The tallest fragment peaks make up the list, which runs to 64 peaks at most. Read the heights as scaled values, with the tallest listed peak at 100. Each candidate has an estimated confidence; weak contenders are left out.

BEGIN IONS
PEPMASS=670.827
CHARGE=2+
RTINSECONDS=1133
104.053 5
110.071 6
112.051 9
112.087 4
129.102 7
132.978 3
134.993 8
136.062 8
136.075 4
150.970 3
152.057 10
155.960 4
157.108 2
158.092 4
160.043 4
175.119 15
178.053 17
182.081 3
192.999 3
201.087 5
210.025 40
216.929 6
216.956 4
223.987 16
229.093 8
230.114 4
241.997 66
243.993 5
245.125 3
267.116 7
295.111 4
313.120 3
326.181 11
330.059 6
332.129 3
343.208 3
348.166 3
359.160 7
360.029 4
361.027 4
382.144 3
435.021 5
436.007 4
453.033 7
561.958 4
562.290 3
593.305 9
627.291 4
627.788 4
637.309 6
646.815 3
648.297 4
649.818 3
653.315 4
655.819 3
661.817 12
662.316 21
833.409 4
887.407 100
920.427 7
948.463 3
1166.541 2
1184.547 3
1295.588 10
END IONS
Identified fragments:
- 112.087: imm. R-17
- 157.108: y1-18
- 158.092: y1-17
- 175.119: y1
- 229.093: b3
- 245.125: y2-17
- 359.160: y4-17
- 637.309: y7
- 661.817: precursor-18^2+
- 662.316: precursor-17^2+
- 948.463: y10-17
- 1166.541: b13
Best match: GGNFSGR[Dimethyl]GGFGGSR (30%) or anything else (70%)
Observed mass: 1339.639 Da

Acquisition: Material from Homo sapiens was analysed. enzyme=trypsin.